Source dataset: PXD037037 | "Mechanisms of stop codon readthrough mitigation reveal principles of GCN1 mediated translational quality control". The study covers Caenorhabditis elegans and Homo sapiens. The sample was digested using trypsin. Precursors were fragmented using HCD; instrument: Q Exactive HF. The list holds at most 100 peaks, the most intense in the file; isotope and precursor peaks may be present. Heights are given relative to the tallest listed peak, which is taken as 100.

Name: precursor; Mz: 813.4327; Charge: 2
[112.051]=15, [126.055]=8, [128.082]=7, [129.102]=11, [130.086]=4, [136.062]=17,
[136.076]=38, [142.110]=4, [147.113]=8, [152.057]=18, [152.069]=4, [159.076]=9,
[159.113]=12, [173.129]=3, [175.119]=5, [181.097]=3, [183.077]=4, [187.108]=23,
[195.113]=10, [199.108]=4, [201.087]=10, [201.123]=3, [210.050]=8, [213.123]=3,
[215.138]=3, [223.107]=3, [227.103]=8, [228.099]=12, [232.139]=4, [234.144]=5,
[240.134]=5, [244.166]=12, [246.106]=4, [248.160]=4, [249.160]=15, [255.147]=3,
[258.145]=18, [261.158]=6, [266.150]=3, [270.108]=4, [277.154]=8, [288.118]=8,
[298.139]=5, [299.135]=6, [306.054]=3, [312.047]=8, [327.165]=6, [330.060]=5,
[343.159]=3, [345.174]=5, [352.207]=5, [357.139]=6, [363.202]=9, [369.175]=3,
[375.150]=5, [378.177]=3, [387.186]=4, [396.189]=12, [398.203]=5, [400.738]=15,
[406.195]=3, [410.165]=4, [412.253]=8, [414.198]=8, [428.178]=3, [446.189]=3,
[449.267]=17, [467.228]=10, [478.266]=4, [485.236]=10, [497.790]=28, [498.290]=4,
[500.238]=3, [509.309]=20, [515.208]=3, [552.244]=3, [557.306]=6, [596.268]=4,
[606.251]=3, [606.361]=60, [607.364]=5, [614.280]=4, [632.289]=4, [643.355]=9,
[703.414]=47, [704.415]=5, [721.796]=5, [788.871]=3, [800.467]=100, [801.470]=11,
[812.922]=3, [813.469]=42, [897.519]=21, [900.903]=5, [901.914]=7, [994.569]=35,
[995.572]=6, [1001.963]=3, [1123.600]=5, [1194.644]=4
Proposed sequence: SVASSAEPPPPPPPAPK (confidence 99%)
Theoretical neutral mass: 1624.8461 Da | Error: +2.9 ppm | Intensity explained: 62% | Backbone bonds with an ion: 13 of 16 | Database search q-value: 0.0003 | Stretches of unproven order: S1-V2, A6-E7, P14-A15
Fragment matches:
| m/z | ion |
|---|---|
| 147.113 | y1 |
| 244.166 | y2 |
| 412.253 | y4 |
| 509.309 | y5 |
| 606.361 | y6 |
| 703.414 | y7 |
| 800.467 | y8 |
| 400.738 | y8^2+ |
| 897.519 | y9 |
| 449.267 | y9^2+ |
| 994.569 | y10 |
| 497.790 | y10^2+ |
| 1194.644 | y12 |
| 187.108 | b2 |
| 258.145 | b3 |
| 345.174 | b4 |
| 632.289 | b7 |
| 129.102 | y1-H2O |
| 130.086 | y1-NH3 |
| 240.134 | b3-H2O |
| 327.165 | b4-H2O |
| 414.198 | b5-H2O |
| 485.236 | b6-H2O |
| 614.280 | b7-H2O |
| 159.113 | a2 |
| 159.076 | internal AS |
| 183.077 | internal AE-H2O |
| 195.113 | internal PP |
| 199.108 | internal EP-CO |
| 201.087 | internal AE |
| 227.103 | internal EP |
| 228.099 | internal ASS-H2O |
| 246.106 | internal ASS |
| 266.150 | internal PPA |
| 270.108 | internal SAE-H2O |
| 288.118 | internal SAE |
| 298.139 | internal AEP |
| 363.202 | internal PPPA |
| 375.150 | internal SSAE |
| 557.306 | internal PPPPPA |
| 498.290 | y10^2+ iso1 |
| 607.364 | y6 iso1 |
| 704.415 | y7 iso1 |
| 801.470 | y8 iso1 |
| 995.572 | y10 iso1 |